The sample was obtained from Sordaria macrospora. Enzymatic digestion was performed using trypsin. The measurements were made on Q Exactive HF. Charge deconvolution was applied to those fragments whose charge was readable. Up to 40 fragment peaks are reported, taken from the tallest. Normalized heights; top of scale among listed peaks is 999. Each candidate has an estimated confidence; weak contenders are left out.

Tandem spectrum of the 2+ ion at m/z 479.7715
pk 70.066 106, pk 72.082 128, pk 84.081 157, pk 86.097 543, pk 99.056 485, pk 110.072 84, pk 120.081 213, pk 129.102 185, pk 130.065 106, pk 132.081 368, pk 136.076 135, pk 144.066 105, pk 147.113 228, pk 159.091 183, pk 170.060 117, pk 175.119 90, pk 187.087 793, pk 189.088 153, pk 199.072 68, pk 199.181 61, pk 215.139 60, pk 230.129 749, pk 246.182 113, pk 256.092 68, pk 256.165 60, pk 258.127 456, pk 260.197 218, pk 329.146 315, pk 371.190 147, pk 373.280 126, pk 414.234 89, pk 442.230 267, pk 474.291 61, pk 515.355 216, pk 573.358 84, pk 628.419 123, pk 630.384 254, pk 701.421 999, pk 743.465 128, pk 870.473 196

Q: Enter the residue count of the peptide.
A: 9 amino acid residues.

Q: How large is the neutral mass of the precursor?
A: (m/z − 1.00728) × 2 = 957.528 Da.

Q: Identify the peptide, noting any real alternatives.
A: AWADAALLK
Match confidence: almost certain, 99%
Alternative assignments: none in contention

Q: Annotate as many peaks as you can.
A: 84.08 [immonium K-NH3]; 86.10 [immonium L/I]; 129.10 [y1-H2O]; 147.11 [y1]; 159.09 [immonium W]; 230.13 [a2]; 256.17 [internal AAL]; 258.13 [b2]; 260.20 [y2]; 329.15 [internal ADAA]; 371.19 [internal DAAL]; 373.28 [y3]; 515.36 [y5]; 630.38 [y6]; 701.42 [y7]; 870.47 [y8-NH3]

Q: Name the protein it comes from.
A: NADH:flavin oxidoreductase/NADH oxidase N-terminal domain-containing protein (SMACR_05119, A0A8S8ZSU6), residues 97 to 105.

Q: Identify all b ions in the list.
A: b2.